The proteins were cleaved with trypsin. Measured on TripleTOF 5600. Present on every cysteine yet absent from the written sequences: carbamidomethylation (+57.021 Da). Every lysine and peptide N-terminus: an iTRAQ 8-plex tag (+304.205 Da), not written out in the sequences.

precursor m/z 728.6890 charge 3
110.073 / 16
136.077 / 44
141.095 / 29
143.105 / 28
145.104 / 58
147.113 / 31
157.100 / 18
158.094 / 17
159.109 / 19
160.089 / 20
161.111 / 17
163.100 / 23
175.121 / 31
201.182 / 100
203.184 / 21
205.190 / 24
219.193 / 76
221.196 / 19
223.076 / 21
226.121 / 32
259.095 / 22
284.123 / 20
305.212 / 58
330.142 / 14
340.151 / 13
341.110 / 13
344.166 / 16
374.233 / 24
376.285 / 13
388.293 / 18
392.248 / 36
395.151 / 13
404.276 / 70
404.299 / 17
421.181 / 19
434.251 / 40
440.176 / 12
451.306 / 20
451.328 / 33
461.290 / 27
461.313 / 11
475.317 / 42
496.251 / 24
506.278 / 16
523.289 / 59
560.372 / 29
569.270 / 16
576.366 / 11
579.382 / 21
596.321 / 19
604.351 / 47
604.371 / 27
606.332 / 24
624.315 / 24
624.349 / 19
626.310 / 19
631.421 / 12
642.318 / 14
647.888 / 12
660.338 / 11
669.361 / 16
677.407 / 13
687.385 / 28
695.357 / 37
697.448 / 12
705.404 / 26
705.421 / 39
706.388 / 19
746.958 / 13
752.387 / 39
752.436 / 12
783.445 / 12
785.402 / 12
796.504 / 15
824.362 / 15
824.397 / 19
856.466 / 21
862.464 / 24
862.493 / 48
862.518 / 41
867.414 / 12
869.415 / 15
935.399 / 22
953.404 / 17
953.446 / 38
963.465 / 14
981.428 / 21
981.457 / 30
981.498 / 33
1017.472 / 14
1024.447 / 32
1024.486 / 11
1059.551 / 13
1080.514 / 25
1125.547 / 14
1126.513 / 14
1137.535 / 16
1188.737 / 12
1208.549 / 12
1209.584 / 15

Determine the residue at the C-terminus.
R (arginine).

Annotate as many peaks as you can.
  136.077 Imm-Y
  158.094 y1-NH3
  175.121 y1
  376.285 a1
  404.276 b1
  475.317 b2
  496.251 y4
  576.366 a3
  604.371 b3
  624.315 y5
  687.385 b4-H2O
  695.357 y6
  705.404 b4
  824.397 y7
  953.446 y8
  1024.486 y9
  1059.551 b7
  1125.547 y10

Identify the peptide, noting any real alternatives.
VAETPQETAEEAQSYAR (0.99)

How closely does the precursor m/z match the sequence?
The error is -9.0 ppm, given a calculated m/z of 728.6956.

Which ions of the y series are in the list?
y1, y4, y5, y6, y7, y8, y9 and y10.

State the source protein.
ABC transporter E family member (Ahy_Scaffold1g107279, A0A444WV33), residues 333 to 349.